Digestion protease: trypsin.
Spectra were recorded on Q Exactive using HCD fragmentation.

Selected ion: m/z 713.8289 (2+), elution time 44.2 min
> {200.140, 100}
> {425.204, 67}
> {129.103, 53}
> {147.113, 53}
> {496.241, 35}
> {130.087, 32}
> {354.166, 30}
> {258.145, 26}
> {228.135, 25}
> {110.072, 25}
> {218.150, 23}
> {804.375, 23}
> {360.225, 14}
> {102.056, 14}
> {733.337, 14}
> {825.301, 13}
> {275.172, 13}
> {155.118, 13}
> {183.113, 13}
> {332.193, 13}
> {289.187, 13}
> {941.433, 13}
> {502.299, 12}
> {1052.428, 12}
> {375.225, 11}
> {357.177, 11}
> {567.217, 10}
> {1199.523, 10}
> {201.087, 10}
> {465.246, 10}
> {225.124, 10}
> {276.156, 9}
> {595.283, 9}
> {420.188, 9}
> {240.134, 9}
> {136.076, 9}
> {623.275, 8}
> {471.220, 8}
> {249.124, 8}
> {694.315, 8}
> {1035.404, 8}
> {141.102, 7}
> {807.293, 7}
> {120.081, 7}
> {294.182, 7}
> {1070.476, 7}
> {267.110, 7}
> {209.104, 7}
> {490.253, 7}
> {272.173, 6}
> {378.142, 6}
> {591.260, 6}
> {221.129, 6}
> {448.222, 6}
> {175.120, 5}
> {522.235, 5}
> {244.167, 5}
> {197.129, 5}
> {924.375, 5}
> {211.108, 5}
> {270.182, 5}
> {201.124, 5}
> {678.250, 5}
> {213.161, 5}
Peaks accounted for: y(1) 147.113; y(2) 276.156; y(3) 375.225; y(4) 490.253; y(6) 733.337; y(7) 804.375; y(8) 941.433; y(8)²⁺ 471.220; y(9) 1070.476; y(10) 1199.523; b(2) 228.135; b(3) 357.177; b(5) 623.275; b(6) 694.315; b(9) 1052.428; y(1)-H2O 129.103; y(1)-NH3 130.087; y(2)-H2O 258.145; y(10)-H2O²⁺ 591.260; b(2)-NH3 211.108; b(9)-NH3 1035.404; a(2) 200.140; a(5) 595.283; HA internal 209.104; EH internal 267.110; immonium E 102.056; immonium H 110.072
Best match: NIEEHANEDVEK - 0.99
Formula: C58H91N17O25
Theoretical neutral mass: 1425.6372 Da
Precursor error: +4.2 ppm
Bonds covered: 9 of 11
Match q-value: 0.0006
Precursor neutral mass: 1425.643 Da
Residues the ladder does not order: N1-I2, N7-E8